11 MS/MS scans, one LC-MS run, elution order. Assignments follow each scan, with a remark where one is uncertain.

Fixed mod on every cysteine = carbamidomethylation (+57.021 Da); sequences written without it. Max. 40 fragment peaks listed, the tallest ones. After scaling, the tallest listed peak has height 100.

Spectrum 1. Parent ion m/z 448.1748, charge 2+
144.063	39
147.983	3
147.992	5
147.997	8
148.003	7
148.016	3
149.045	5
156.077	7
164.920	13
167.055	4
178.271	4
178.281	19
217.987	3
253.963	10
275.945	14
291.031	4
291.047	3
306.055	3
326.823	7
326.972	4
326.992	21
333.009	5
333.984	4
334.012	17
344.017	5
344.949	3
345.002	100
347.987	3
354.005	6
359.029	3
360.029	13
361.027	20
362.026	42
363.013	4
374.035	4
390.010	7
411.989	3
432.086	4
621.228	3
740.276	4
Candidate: unknown
Measured neutral mass: 894.335 Da

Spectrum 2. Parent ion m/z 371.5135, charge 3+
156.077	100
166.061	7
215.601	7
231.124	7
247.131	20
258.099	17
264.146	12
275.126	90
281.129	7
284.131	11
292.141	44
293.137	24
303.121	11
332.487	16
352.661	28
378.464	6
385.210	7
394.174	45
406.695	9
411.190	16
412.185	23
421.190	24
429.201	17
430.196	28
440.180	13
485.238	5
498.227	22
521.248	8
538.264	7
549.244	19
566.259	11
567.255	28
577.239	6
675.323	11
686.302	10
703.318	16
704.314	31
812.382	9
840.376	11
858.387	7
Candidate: ASAAHQDWAR
Chance of being right: 65%
Not ruled out: something unlisted (35%)
Measured neutral mass: 1111.519 Da
Peak assignments: b6-NH3^2+ (275.126) | b6-NH3 (549.244) | y5 (675.323) | y6^2+ (406.695) | y6 (812.382) | y9^2+ (521.248)

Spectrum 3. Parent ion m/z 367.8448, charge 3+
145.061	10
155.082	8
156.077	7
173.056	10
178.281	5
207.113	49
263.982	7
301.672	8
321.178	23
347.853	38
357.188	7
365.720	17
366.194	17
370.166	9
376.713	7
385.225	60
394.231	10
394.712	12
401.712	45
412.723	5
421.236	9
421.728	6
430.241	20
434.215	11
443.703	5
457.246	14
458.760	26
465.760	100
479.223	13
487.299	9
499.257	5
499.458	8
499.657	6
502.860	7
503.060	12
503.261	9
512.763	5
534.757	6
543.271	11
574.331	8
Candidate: not identified
Measured neutral mass: 1100.513 Da

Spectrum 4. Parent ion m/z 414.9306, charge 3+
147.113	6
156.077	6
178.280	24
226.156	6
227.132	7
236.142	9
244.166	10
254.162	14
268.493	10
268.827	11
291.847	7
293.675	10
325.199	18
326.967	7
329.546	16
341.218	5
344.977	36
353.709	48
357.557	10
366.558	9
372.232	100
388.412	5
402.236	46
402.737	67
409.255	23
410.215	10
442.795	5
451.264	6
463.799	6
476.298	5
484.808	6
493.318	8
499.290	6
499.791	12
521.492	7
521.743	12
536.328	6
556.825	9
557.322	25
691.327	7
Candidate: TRTARLLRQK
Chance of being right: 75%
Not ruled out: something unlisted (25%)
Measured neutral mass: 1241.770 Da
Peak assignments: precursor-NH3^3+ (409.255) | b5^2+ (293.675) | y8^2+ (493.318) | y1 (147.113) | b8^2+ (484.808) | b8-NH3^2+ (476.298) | y7^2+ (442.795)

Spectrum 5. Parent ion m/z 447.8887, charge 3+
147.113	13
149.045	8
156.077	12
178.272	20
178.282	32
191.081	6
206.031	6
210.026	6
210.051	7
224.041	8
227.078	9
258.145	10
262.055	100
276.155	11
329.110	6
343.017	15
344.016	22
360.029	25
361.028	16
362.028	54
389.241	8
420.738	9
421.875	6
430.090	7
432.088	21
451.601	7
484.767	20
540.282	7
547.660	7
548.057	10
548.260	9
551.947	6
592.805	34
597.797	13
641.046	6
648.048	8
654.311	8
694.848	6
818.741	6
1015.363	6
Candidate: unidentified
Measured neutral mass: 1340.644 Da

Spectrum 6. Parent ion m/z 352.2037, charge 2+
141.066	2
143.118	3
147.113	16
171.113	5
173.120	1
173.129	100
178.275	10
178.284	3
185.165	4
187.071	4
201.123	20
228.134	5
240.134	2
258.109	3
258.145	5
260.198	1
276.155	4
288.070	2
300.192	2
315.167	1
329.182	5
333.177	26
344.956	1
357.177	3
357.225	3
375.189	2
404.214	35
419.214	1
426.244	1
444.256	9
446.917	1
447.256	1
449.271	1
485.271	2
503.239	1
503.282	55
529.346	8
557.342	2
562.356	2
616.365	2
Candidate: not identified
Measured neutral mass: 702.393 Da

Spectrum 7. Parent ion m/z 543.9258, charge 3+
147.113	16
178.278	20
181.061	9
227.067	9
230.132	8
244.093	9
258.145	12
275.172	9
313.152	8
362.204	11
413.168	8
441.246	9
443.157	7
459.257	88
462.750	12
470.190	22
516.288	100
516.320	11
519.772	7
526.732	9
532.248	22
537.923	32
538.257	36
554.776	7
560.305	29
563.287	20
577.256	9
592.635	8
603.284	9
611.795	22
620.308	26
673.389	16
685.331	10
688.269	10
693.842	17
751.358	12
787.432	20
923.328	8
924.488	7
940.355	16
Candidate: QDFNSNHNLTPSQK
Chance of being right: 99%
Chemical formula: C68H104N22O25 | Bond coverage: 13 of 13 | From protein: Breast cancer type 2 susceptibility protein (BRCA2, P51587) | Measured neutral mass: 1628.756 Da | Stretches of unproven order: none
Peak assignments: y4 (459.257) | precursor-H2O^3+ 13C (538.257) | precursor-H2O^3+ (537.923) | y5 (560.305) | y11^2+ (620.308) | y11-NH3^2+ (611.795) | b8-H2O^2+ (470.190) | y7 (787.432) | y10^2+ (563.287) | y12^2+ (693.842) | y6 (673.389) | y1 (147.113) | b8-NH3 (940.355) | y13^2+ (751.358) | y8^2+ (462.750) | y2-NH3 (258.145) | y3 (362.204) | y12-NH3^2+ (685.331) | b6-H2O (688.269) | b2-NH3 (227.067) | b9-H2O^2+ (526.732) | y4-H2O (441.246) | b10-H2O^2+ (577.256) | b2 (244.093) | y2 (275.172) | y4^2+ (230.132) | b7-H2O^2+ (413.168) | int. PSQ (313.152) | y8 (924.488) | y10-NH3^2+ (554.776) | y9^2+ (519.772)

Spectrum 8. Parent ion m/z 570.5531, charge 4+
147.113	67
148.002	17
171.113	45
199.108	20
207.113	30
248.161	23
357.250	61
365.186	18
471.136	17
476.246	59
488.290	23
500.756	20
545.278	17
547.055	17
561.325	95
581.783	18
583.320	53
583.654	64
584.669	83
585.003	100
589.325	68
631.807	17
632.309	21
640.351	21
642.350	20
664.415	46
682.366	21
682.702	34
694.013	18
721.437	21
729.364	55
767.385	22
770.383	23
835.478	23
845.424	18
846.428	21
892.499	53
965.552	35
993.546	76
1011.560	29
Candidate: YAEHRMLVVAEQPLHAMRK
Chance of being right: 60%
Not ruled out: something unlisted (40%)
Measured neutral mass: 2278.183 Da
Peak assignments: y1 (147.113) | y17^3+ 13C (682.702) | a2 (207.113) | y17^3+ (682.366) | y11^2+ (640.351) | y5 (642.350) | b8^2+ (500.756)

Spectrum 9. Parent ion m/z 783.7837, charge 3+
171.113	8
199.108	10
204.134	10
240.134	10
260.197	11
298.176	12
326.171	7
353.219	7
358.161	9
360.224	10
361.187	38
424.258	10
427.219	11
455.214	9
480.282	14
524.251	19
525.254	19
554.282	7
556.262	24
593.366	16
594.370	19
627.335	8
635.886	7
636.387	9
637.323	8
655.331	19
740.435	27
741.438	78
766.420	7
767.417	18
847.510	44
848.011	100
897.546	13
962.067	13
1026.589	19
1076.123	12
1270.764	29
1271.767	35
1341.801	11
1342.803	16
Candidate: unidentified
Measured neutral mass: 2348.329 Da
Part of the spectrum fits: TPVEEVPAAIAPFQGRVLIGVGK, 3+, precursor 783.45. Ions: b2 (199.108) | y2 (204.134) | b3 (298.176) | y4 (360.224) | b4 (427.219) | b5 (556.262) | b6 (655.331) | y12 (1270.764) | y13 (1341.801)

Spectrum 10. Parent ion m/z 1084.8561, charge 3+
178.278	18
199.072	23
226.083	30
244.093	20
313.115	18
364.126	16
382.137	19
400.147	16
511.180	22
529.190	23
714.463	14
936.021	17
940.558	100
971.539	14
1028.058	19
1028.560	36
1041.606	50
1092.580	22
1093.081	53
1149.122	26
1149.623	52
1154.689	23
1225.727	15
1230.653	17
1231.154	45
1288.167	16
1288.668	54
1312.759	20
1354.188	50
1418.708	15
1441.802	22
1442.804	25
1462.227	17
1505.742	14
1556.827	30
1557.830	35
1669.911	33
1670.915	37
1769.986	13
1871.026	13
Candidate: ENSSEMDYLENATVIDESALTPEQRLGLK
Chance of being right: 99%
Chemical formula: C137H222N36O53S | Bond coverage: 15 of 28 | Measured neutral mass: 3251.546 Da | Stretches of unproven order: E1-N2, S3-M6, N11-V14, P22-E23, Q24-K29
Peak assignments: y8 (940.558) | y20^2+ 13C (1093.081) | y21^2+ 13C (1149.623) | y9 (1041.606) | y22^2+ 13C (1231.154) | y15 13C (1670.915) | y19^2+ 13C (1028.560) | y14 13C (1557.830) | y15 (1669.911) | b2-H2O (226.083) | y14 (1556.827) | y21^2+ (1149.122) | y13 13C (1442.804) | y10 (1154.689) | b5-H2O (529.190) | y13 (1441.802) | y20^2+ (1092.580) | y12 (1312.759) | b2 (244.093) | y19^2+ (1028.058) | b3-H2O (313.115) | y22^2+ (1230.653) | y23^2+ (1288.167) | b4-H2O (400.147) | y11 (1225.727) | y6 (714.463)

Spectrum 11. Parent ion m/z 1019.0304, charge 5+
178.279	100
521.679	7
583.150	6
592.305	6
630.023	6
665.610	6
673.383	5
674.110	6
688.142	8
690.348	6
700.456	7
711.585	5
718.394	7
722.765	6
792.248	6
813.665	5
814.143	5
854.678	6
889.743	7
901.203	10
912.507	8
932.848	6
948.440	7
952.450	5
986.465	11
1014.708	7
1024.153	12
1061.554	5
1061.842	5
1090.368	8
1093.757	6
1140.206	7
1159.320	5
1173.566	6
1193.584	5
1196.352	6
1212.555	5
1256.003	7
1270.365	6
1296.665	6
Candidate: no reliable match
Measured neutral mass: 5090.116 Da

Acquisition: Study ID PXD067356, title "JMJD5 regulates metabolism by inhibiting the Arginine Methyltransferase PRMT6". The study's record names Homo sapiens and Mus musculus. The protein sample was treated with trypsin for digestion. Spectra were recorded on Orbitrap Fusion Lumos using HCD fragmentation.